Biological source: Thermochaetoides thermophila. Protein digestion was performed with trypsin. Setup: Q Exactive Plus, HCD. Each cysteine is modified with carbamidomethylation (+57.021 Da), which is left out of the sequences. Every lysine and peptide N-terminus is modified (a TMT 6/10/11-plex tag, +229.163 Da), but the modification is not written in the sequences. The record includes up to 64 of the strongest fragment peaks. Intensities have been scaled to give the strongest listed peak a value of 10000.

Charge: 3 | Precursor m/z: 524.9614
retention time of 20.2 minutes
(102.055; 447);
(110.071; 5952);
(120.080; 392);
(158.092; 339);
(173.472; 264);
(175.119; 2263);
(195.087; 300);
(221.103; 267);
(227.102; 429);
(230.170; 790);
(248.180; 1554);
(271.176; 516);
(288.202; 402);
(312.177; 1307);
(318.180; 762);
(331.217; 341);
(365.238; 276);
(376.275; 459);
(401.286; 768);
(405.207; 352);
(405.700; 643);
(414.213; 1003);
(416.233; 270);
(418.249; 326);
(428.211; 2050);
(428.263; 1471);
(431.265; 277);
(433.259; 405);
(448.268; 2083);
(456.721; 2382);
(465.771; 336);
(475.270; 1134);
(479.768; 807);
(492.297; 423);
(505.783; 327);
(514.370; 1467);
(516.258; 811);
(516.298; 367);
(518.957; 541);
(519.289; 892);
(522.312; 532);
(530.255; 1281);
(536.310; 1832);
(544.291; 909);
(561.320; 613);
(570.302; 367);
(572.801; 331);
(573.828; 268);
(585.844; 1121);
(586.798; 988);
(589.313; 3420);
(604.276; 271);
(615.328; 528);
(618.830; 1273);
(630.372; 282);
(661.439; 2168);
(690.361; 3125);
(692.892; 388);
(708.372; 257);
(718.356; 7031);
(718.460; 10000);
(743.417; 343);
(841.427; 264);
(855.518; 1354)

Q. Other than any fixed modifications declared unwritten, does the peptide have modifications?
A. No, nothing to report.

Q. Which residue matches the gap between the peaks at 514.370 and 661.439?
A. Measured gap 147.069 versus residue mass 147.068: a match to phenylalanine (F).

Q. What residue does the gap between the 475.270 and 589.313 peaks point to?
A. It works out to 114.043, which fits asparagine (N) (residue mass 114.043).

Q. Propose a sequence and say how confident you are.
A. TSGNEHGFLILR
ID confidence: very strong, 99%
Lower-ranked matches: none found

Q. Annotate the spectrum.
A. 175.119 (y1); 288.202 (y2); 401.286 (y3); 514.370 (y4); 661.439 (y5); 718.460 (y6); 855.518 (y7); 428.263 (y7++); 331.217 (b1); 418.249 (b2); 475.270 (b3); 589.313 (b4); 718.356 (b5); 428.211 (b6++); 456.721 (b7++); 530.255 (b8++); 586.798 (b9++); 158.092 (y1-NH3); 271.176 (y2-NH3); 561.320 (a4); 690.361 (a5); 518.957 (parent-H2O+++); 519.289 (parent-NH3+++); 195.087 (int. HG); 318.180 (int. GFL); 431.265 (int. GFLI); 102.055 (immonium E); 110.071 (immonium H); 120.080 (immonium F); 230.170 (tag ion)